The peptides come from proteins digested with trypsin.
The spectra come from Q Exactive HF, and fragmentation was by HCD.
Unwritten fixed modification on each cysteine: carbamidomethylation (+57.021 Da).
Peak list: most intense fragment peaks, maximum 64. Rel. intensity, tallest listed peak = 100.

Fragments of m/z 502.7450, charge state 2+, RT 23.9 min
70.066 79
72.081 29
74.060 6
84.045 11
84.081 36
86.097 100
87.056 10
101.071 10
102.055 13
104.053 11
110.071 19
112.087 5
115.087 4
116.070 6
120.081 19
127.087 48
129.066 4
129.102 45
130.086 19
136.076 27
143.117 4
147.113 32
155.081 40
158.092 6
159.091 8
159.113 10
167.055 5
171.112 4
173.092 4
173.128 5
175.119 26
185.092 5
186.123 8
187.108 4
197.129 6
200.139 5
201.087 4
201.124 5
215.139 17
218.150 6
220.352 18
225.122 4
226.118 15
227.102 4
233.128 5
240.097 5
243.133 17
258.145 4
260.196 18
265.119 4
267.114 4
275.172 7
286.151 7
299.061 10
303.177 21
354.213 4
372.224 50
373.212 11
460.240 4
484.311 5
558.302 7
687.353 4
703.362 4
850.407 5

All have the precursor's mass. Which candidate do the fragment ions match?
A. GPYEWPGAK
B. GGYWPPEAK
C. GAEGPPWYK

A, sequence GPYEWPGAK. How many b and y ions match? 8 for A, 2 for B and 2 for C.

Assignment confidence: 99%
Assignments:
147.113	y1
218.150	y2
275.172	y3
372.224	y4
558.302	y5
687.353	y6
850.407	y7
155.081	b2
129.102	y1-H2O
130.086	y1-NH3
200.139	y2-H2O
201.124	y2-NH3
258.145	y3-NH3
354.213	y4-H2O
127.087	a2
226.118	int. PGA
70.066	imm. P
84.045	imm. E-H2O
84.081	imm. K-NH3
102.055	imm. E
136.076	imm. Y
159.091	imm. W